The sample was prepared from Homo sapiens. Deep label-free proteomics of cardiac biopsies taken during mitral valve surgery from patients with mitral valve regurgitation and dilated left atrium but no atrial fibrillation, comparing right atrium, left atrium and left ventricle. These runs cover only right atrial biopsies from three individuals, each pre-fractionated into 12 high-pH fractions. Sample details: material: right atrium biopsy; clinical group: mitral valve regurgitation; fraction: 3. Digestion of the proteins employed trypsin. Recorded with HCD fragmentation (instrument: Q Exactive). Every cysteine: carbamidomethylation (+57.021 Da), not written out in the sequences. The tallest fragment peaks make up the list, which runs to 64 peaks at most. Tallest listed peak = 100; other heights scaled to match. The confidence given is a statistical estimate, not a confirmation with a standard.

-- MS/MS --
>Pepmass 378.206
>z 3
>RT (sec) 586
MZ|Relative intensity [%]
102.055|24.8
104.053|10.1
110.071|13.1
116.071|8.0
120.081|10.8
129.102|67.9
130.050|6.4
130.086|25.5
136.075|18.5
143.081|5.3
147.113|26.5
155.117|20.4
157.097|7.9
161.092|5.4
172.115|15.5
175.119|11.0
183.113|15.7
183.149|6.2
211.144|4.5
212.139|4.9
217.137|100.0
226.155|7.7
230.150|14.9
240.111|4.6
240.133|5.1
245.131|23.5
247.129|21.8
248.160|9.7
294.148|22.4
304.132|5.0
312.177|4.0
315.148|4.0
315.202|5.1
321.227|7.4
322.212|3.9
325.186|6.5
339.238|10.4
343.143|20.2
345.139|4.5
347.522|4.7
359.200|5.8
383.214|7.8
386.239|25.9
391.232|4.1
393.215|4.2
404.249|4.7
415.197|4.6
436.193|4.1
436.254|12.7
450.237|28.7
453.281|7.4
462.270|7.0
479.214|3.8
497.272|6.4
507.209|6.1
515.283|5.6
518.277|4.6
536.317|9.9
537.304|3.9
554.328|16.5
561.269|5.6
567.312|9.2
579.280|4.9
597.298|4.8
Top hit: KPLNTEGVM[Oxidation]K, confident, 99%
Modifications: oxidation on M9
Monoisotopic mass: 1131.5958 Da
Share of listed intensity explained: 46%
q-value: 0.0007
Protein match: Coagulation factor XIII A chain (F13A1, P00488)
Species: Homo sapiens
Assigned peaks:
y1-H2O: 129.102
y4: 450.237
y1: 147.113
y4-CH4SO: 386.239
y1-NH3: 130.086
Imm-E: 102.055
y2: 294.148
b5: 554.328
y2-CH4SO: 230.150
b4-NH3: 436.254
b3: 339.238
Imm-M: 104.053
b5-H2O: 536.317
b2: 226.155
b4: 453.281
b3-H2O: 321.227
internal PLN: 325.186
y5-CH4SO: 515.283
y5-H2O: 561.269
internal GVM[Oxidation]: 304.132
y5: 579.280
internal NTE: 345.139
y3: 393.215
b5-NH3: 537.304
b3-NH3: 322.212